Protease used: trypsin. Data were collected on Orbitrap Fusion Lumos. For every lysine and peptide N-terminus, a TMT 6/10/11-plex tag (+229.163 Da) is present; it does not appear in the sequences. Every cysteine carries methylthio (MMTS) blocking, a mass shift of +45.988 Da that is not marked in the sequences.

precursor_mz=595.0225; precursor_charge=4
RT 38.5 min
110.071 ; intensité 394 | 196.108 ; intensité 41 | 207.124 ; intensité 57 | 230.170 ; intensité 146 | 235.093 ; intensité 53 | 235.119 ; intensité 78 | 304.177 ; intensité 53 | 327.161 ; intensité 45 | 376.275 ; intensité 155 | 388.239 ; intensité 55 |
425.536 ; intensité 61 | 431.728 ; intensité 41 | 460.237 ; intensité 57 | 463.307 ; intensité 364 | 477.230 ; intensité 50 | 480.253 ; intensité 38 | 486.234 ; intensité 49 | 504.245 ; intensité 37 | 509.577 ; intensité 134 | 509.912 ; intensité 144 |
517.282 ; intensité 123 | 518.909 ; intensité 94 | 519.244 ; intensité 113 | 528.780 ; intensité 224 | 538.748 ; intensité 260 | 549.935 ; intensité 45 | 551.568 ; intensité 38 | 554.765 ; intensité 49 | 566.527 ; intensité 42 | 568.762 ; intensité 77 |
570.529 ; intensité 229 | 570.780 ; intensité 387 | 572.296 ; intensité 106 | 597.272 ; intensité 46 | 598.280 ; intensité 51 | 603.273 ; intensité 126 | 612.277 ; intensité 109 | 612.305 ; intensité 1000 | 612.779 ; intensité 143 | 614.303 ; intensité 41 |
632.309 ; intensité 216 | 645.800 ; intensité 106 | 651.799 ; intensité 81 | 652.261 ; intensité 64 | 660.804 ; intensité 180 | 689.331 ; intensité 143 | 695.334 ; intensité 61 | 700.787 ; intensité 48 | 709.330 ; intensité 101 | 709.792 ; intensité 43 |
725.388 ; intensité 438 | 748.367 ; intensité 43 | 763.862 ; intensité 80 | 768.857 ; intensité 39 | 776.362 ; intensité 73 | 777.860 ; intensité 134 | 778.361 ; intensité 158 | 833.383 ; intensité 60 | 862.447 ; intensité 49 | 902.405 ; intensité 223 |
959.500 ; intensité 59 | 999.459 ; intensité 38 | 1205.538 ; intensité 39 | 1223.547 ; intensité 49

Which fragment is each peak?
612.31: y3
725.39: y4
110.07: imm. H
570.78: prec-98^4 M+1
463.31: y2
570.53: prec-98^4
528.78: y7^2
902.41: b8-98
632.31: b4
660.80: b12-98^2
778.36: b14-98^2 M+1
376.28: y1
230.17: intact tag
612.78: b11-98^2 M+1
689.33: b5
777.86: b14-98^2
517.28: b3
612.28: b11-98^2
572.30: y8^2
709.33: b13-98^2
235.12: internal PH
568.76: b10-98^2
776.36: b6
652.26: b11-18^2
833.38: b7
959.50: y6
207.12: internal PH-28
388.24: b2
862.45: y5
1223.55: b11-98
700.79: b12-18^2
709.79: b12^2
748.37: a6
614.30: b4-18
431.73: y5^2
551.57: b14^3
480.25: y6^2
999.46: b9-98

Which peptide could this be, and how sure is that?
GTEDGSGS[Phospho]PHSPPHLCSK, probability 99%

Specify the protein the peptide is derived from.
Serine/threonine-protein kinase WNK1 (Wnk1, P83741), residues 2017 to 2034.

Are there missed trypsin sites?
No, none.

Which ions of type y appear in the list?
y1, y2, y3, y4, y5, y6, y7 and y8.